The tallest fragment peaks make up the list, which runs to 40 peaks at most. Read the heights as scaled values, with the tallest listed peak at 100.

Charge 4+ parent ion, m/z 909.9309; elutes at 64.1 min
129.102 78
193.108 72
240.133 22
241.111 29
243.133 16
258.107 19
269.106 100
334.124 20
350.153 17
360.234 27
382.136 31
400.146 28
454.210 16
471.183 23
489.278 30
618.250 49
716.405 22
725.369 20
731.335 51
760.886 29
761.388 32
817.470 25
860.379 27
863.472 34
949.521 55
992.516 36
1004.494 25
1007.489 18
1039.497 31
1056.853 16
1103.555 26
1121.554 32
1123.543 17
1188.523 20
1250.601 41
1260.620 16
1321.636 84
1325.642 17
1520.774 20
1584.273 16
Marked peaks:
360.234,y3 +KGR
489.278,y4 +E
716.405,y6 +NI
863.472,y7 +F
992.516,y8 +E
1121.554,y9 +E
1250.601,y10 +E
1321.636,y11 +A
725.369,y12^2 +K
1520.774,y13 +A
760.886,y13^2
1039.497,y18^2
1103.555,y19^2 +K
1260.620,y22^2 +ANE
1123.543,y29^3
269.106,b2 +HM
400.146,b3 +M
471.183,b4 +A
618.250,b5 +F
731.335,b6 +I
860.379,b7 +E
1188.523,b10 +QEA
382.136,b3-18
241.111,a2
243.133,int IE
258.107,int EQ
334.124,int MMA
350.153,int MAF
761.388,y13^2+i
Best match: HMMAFIEQEANEKAEEIDAKAEEEFNIEKGR (prob. 0.99)
Precursor error: +2.0 ppm
Neutral mass: 3635.694 Da

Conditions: Organism(s): Homo sapiens. Sample details: clinical group: histologically normal; time: fetal; material: ovary; extract: basic reversed-phase peptide fractionation; method: basic reversed-phase fractionation, LTQ Orbitrap Elite; fraction: 06. Protease used: trypsin. MS2 fragmentation method: HCD.